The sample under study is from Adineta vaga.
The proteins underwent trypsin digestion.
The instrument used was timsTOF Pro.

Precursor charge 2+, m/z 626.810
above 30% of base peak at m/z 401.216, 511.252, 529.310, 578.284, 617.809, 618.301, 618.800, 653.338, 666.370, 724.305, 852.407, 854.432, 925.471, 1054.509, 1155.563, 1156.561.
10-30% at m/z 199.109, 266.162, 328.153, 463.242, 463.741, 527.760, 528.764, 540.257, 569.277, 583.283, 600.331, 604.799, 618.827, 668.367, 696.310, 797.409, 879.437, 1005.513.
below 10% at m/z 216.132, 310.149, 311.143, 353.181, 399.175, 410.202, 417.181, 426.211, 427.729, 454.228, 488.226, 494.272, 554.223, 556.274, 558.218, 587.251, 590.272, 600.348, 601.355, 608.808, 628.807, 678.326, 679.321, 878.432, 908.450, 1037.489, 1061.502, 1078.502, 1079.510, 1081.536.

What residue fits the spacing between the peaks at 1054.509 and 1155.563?
The distance between the peaks is 101.054, which fits the residue mass of threonine (T), 101.048.

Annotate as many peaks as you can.
199.109,b2
266.162,int HK
328.153,b3
401.216,y3
454.228,int GMHK
463.242,y8++
463.741,y8++ iso1
527.760,y9++
529.310,y4
569.277,y10-H2O++
578.284,y10++
587.251,b6
617.809,parent-H2O++
618.301,parent-NH3++
618.800,parent-NH3++ iso1
666.370,y5
696.310,a7
724.305,b7
797.409,y6
852.407,b8
854.432,y7
908.450,y8-NH3
925.471,y8
1037.489,y9-NH3
1054.509,y9
1078.502,b10
1079.510,b10 iso1
1155.563,y10
1156.561,y10 iso1

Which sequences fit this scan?
PTEAGMHKPER
Estimated probability: 99%

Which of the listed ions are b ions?
b2, b3, b6, b7, b8 and b10.

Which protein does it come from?
NADP-dependent oxidoreductase domain-containing protein (JYZ213_LOCUS43599, A0A818PIP4, Adineta steineri), residues 82 to 92; the same sequence is also encoded elsewhere (other genes: 5).

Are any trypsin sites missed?
No site was missed.

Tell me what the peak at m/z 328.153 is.
m/z 328.153 is b3: the first 3 residues (PTE), charge 1+.